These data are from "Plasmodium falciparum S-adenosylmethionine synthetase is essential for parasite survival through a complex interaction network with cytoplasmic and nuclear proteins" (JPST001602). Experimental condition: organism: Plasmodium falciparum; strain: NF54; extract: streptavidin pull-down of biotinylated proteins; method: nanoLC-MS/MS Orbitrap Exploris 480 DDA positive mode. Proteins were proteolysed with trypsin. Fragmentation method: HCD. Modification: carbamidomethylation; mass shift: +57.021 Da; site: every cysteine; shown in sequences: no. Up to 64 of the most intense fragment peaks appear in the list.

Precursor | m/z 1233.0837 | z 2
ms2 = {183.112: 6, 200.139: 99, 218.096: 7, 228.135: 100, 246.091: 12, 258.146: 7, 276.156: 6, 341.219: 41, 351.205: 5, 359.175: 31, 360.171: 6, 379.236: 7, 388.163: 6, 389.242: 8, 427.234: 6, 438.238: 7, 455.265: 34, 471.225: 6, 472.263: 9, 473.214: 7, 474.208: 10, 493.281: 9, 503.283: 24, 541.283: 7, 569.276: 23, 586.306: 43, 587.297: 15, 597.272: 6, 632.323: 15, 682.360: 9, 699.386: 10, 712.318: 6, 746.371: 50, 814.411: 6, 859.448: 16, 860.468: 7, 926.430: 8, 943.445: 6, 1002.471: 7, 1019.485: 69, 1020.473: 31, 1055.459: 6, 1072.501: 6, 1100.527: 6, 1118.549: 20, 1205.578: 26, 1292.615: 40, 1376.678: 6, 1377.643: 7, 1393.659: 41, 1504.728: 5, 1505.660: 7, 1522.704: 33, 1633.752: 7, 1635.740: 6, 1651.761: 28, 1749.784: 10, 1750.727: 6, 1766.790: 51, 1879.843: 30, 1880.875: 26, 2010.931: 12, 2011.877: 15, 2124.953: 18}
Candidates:
  NILNMLDEETSSVCINENLEK: 99%
Modified residues: only the fixed ones; Elemental formula: C101H169N27O40S2; Monoisotopic mass: 2464.1462 Da; Mass error: +2.7 ppm; Explained intensity: 81%; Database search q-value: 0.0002; Order not shown by the fragments: N1-I2, E20-K21
Peak labels: 200.139 a2, 218.096 int. NM-CO, 228.135 b2, 246.091 int. NM, 258.146 y2-H2O, 276.156 y2, 341.219 b3, 359.175 int. LNM, 388.163 int. CIN, 389.242 y3, 438.238 b4-NH3, 455.265 b4, 503.283 y4, 569.276 b5-NH3, 586.306 b5, 632.323 y5, 682.360 b6-NH3, 699.386 b6, 746.371 y6, 814.411 b7, 859.448 y7, 926.430 b8-NH3, 943.445 b8, 1002.471 y8-NH3, 1019.485 y8, 1055.459 b9-NH3, 1072.501 b9, 1100.527 y9-H2O, 1118.549 y9, 1205.578 y10, 1292.615 y11, 1393.659 y12, 1505.660 y13-NH3, 1522.704 y13, 1633.752 y14-H2O, 1651.761 y14, 1766.790 y15, 1879.843 y16, 2010.931 y17, 2124.953 y18